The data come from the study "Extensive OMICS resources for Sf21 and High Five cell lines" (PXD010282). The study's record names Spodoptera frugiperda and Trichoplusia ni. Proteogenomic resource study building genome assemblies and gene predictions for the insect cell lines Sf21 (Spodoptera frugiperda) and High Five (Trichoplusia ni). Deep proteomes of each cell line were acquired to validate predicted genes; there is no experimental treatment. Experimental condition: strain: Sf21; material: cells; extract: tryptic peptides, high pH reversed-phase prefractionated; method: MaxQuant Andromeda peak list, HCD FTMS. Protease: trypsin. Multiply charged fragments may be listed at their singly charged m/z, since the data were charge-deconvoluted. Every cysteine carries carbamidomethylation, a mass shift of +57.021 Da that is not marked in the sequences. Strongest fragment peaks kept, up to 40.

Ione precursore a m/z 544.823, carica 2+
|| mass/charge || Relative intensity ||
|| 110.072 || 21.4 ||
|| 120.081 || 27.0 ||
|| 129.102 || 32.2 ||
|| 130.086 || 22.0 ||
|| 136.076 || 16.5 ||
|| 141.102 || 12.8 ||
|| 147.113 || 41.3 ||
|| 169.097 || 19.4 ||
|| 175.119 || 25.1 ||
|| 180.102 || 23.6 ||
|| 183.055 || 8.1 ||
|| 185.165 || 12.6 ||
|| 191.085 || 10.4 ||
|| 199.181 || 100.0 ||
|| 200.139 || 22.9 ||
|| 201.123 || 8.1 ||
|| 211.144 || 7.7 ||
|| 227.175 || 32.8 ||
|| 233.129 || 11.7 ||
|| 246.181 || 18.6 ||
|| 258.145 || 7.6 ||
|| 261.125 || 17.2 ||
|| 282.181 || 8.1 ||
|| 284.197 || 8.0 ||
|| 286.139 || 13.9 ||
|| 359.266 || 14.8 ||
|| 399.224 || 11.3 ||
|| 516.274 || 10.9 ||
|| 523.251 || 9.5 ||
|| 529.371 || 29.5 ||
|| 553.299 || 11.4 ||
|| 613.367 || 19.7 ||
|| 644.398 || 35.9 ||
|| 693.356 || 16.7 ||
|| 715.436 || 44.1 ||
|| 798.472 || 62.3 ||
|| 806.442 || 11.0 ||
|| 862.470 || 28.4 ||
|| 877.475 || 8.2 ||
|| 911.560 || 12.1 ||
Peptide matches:
* LLM[Oxidation]AN[Deamidated]GLLVK [very strong]
Modifications: oxidation on M3 and deamidation on N5
Elemental formula: C49H89N11O14S
Monoisotopic mass: 1087.6311 Da
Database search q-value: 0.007
Neutral mass: 1087.631 Da
Residues the ladder does not order: G6-L7
Peaks accounted for: {"147.113": "y1", "246.181": "y2", "359.266": "y3", "529.371": "y5", "644.398": "y6", "715.436": "y7", "862.470": "y8", "227.175": "b2", "129.102": "y1-H2O", "130.086": "y1-NH3", "798.472": "y8-CH4SO", "911.560": "y9-CH4SO", "553.299": "b6-CH4SO", "199.181": "a2", "261.125": "int(LM[Oxidation])", "284.197": "int(GLL)", "286.139": "int(N[Deamidated]GL)", "399.224": "int(N[Deamidated]GLL)"}